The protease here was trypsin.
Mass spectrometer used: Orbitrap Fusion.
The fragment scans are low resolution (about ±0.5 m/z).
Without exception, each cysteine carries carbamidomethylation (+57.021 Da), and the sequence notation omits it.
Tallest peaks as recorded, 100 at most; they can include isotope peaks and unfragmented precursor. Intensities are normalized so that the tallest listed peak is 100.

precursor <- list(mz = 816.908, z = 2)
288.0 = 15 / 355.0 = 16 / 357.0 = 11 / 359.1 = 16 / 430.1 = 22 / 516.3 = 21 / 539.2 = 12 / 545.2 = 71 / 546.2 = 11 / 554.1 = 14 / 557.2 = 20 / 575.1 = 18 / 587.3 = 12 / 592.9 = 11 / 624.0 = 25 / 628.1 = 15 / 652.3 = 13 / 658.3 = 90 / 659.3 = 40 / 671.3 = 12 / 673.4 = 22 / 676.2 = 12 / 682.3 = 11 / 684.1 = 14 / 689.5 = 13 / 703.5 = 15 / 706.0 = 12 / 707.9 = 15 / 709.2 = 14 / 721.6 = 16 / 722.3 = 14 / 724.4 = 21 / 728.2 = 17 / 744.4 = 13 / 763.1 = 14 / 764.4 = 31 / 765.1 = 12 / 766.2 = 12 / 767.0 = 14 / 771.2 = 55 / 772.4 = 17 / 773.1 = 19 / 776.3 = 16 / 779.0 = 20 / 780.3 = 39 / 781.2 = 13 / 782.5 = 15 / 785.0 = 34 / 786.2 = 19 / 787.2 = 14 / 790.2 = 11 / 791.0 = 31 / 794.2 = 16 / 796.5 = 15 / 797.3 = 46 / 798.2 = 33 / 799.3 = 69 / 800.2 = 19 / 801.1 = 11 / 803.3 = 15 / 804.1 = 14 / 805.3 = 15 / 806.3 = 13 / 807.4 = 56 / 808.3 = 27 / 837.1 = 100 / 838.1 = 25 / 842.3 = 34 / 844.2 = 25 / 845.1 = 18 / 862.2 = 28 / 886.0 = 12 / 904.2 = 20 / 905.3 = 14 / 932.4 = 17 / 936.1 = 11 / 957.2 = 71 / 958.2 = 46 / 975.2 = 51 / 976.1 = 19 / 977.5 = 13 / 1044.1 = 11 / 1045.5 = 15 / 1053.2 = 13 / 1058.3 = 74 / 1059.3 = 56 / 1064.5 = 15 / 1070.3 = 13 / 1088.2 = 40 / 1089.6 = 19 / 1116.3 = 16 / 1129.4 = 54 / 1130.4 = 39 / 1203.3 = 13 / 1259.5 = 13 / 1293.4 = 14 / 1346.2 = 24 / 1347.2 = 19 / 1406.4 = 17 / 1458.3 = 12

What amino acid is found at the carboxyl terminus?
Arginine, R.

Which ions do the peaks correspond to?
359.1 (y(3)) | 430.1 (y(4)) | 545.2 (y(5)) | 658.3 (y(6)) | 771.2 (y(7)) | 842.3 (y(8)) | 957.2 (y(9)) | 1058.3 (y(10)) | 1129.4 (y(11)) | 575.1 (b(6)) | 676.2 (b(7)) | 791.0 (b(8)) | 862.2 (b(9)) | 975.2 (b(10)) | 1088.2 (b(11)) | 1203.3 (b(12)) | 1458.3 (b(15)) | 357.0 (b(4)-H2O) | 557.2 (b(6)-H2O) | 773.1 (b(8)-H2O) | 844.2 (b(9)-H2O) | 1070.3 (b(11)-H2O) | 288.0 (y(2) or b(3)) | 807.4 (p-H2O 2+) | 546.2 (y(5) isotope) | 659.3 (y(6) isotope) | 772.4 (y(7) isotope) | 958.2 (y(9) isotope) | 976.1 (b(10) isotope) | 1059.3 (y(10) isotope) | 1130.4 (y(11) isotope)

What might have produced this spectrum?
ATDSEATDAILDAALR (near certain)

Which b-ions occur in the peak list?
b6, b7, b8, b9, b10, b11, b12 and b15.